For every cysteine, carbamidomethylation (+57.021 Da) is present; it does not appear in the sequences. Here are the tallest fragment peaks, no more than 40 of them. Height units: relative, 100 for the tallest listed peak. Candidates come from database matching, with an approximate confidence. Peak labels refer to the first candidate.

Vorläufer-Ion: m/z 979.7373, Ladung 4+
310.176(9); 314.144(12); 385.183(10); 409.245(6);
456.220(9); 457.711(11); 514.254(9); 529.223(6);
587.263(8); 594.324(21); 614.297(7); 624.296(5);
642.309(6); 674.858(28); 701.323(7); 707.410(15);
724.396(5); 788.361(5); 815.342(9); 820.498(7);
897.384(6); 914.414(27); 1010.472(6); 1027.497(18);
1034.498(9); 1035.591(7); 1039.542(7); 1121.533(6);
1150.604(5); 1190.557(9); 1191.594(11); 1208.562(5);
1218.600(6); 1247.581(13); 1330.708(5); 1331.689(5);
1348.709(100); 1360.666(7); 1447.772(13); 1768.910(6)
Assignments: 1348.709: y12, 674.858: y12²⁺, 914.414: b10, 594.324: y5, 1027.497: b11, 707.410: y6, 1247.581: b13, 1447.772: y13, 314.144: b3, 1191.594: y22²⁺, 385.183: b4, 456.220: b5, 815.342: b9, 310.176: y2, 1190.557: b12, 587.263: b6, 1360.666: b14, 1035.591: y9, 614.297: internal PSQGML, 820.498: y7, 1768.910: y16, 529.223: internal PTDSQ, 1010.472: b11-NH3, 409.245: y3, 642.309: internal PTDSQI, 897.384: b10-NH3, 1331.689: y12-NH3, 1150.604: y10, 724.396: y13²⁺, 1330.708: y12-H2O
Candidates: {"NQAAAMGGNVIYGISSPSQGMLSSFVPTDSQIIGQVYK": "very high, 99%"}
Organism: Escherichia coli | Measured neutral mass: 3914.920 Da | Order not shown by the fragments: N1-A3, G7-N9, P17-L22, S23-F25, P27-T28, S30-Q31, G34-Q35, Y37-K38

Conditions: Species listed for the study: Escherichia coli and Bacillus subtilis subsp. subtilis 6051-HGW. The sample: strain: K12; material: cells; medium: M9 minimal medium with glucose; treatment: glucose-2-13C labeling; dose: 0% 13C2 glucose (natural abundance). enzyme=trypsin. Instrument: Q Exactive Plus, HCD.